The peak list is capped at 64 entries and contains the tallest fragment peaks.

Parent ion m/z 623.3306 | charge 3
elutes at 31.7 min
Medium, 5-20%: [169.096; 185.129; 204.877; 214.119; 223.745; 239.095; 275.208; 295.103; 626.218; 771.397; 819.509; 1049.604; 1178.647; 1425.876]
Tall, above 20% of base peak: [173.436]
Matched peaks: 275.21 is y2+, 819.51 is y7+, 1049.60 is y9+, 1178.65 is y10+, 771.40 is y13++, 214.12 is b3+
Best match: AAALDTFETEGLFLNKK
Certainty: 90%
Modifications: none; Theoretical neutral mass: 1866.9727 Da; Intensity explained: 28%; Stretches of unproven order: D5-F7, T9-E10, G11-N15

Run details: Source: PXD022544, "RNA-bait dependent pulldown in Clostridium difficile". organism=Clostridioides difficile 630. Recorded for this sample: strain: 630; material: cell lysate; extract: RNA-bait pull-down eluate (streptavidin beads). The protease here was trypsin. Instrument = Orbitrap Fusion; fragmentation = HCD.